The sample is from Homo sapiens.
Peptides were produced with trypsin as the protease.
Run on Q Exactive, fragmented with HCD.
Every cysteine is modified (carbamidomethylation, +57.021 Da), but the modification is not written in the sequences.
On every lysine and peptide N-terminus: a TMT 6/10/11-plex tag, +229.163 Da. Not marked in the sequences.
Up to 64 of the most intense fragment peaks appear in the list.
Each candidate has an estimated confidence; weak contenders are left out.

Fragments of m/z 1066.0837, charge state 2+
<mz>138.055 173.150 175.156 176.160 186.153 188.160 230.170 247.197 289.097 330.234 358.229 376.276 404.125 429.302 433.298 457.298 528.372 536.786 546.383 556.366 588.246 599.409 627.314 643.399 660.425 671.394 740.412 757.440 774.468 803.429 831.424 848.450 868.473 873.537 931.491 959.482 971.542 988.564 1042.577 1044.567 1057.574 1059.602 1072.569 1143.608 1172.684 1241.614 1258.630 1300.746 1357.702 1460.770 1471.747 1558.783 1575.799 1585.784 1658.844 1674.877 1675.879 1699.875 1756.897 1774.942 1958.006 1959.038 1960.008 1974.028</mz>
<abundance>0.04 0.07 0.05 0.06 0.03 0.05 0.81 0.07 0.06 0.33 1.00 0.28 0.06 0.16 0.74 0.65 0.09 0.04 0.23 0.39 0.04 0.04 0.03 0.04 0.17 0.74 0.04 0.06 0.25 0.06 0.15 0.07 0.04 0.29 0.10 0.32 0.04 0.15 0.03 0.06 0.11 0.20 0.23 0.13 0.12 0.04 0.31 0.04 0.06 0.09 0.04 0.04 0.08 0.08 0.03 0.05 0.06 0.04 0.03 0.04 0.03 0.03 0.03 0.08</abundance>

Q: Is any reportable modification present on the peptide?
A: No, there is none to report.

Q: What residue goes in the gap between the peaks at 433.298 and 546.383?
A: The match is leucine or isoleucine (L/I): gap 113.085, residue mass 113.084.

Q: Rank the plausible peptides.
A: QVVDCQLADVNNIGK
Reliability: near certain, 99%

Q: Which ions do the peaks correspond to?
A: 230.170 -> cleaved tag, 289.097 -> internal CQ, 330.234 -> a1, 358.229 -> b1, 376.276 -> y1, 404.125 -> internal DCQ, 429.302 -> a2, 433.298 -> y2, 457.298 -> b2, 528.372 -> a3, 546.383 -> y3, 556.366 -> b3, 643.399 -> y4-NH3, 660.425 -> y4, 671.394 -> b4, 757.440 -> y5-NH3, 774.468 -> y5, 803.429 -> a5, 831.424 -> b5, 873.537 -> y6, 931.491 -> a6, 959.482 -> b6, 971.542 -> y7-NH3, 988.564 -> y7, 1042.577 -> y8-NH3, 1044.567 -> a7, 1057.574 -> precursor-NH3^2+, 1059.602 -> y8, 1072.569 -> b7, 1143.608 -> b8, 1172.684 -> y9, 1241.614 -> b9-NH3, 1258.630 -> b9, 1300.746 -> y10, 1357.702 -> b10, 1460.770 -> y11, 1471.747 -> b11, 1558.783 -> y12-NH3, 1575.799 -> y12, 1585.784 -> b12, 1674.877 -> y13, 1675.879 -> y13 iso1

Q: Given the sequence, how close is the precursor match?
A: The m/z calculates to 1066.0827, so the error is +0.9 ppm.

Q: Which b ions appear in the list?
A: b1, b2, b3, b4, b5, b6, b7, b8, b9, b10, b11 and b12.

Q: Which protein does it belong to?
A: Cytosol aminopeptidase (LAP3, P28838), residues 441 to 455.

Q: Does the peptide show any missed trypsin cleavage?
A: Zero.